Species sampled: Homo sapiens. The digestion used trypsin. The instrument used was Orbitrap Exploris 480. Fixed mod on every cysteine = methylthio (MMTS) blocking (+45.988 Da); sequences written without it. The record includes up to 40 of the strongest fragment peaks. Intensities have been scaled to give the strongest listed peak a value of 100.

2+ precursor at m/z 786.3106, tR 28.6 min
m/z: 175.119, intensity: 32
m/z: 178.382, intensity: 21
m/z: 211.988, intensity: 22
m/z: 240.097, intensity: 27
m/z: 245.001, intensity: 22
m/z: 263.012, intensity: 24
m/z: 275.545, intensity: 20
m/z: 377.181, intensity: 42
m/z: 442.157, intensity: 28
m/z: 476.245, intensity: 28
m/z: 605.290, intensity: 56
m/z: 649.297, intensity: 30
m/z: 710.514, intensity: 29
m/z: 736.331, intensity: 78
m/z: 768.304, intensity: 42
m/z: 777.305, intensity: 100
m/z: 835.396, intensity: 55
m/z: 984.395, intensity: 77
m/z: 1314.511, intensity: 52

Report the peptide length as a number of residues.
It contains 13 residues.

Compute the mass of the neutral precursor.
1570.607 Da, calculated as (m/z − 1.00728) × 2.

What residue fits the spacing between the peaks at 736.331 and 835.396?
The match is valine (V): gap 99.065, residue mass 99.068.

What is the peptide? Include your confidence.
#1 QESDQCVMEVSDR - 99%

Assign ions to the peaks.
y1	175.119
b2-H2O	240.097
y3	377.181
b4-H2O	442.157
y4	476.245
y5	605.290
y6	736.331
prec-H2O++	777.305
y7	835.396
y8	984.395
y11	1314.511